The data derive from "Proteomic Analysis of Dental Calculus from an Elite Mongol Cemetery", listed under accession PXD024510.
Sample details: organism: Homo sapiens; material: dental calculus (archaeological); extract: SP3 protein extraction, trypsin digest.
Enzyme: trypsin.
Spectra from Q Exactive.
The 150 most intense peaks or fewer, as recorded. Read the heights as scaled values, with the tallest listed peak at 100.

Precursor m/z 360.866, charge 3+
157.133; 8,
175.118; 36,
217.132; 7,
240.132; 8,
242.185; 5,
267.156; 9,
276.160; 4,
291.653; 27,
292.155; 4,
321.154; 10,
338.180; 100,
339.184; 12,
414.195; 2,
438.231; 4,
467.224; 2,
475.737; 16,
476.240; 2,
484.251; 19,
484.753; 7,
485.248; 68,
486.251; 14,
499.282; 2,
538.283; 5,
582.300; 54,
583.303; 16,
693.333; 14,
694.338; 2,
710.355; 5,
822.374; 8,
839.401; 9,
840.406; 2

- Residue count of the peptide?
  Number of residues: 8.

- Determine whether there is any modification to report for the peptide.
  No, there is none to report.

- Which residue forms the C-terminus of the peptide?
  R (arginine).

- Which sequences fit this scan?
  IKEQPFYR (confident, 99%)

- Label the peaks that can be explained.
  175.118 y1
242.185 b2
291.653 y4(2+)
292.155 y4(2+) 13C
321.154 y2-NH3
338.180 y2
339.184 y2 13C
475.737 y7-NH3(2+)
476.240 y7-NH3(2+) 13C
484.251 y7(2+)
484.753 y7(2+) 13C
485.248 y3
486.251 y3 13C
499.282 b4
582.300 y4
583.303 y4 13C
693.333 y5-NH3
694.338 y5-NH3 13C
710.355 y5
822.374 y6-NH3
839.401 y6
840.406 y6 13C

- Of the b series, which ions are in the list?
  b2 and b4.

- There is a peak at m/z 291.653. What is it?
  m/z 291.653 is identified as y4(2+), representing the last 4 residues (PFYR), charge 2+.

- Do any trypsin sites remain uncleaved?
  The number of missed sites is 1: after K2.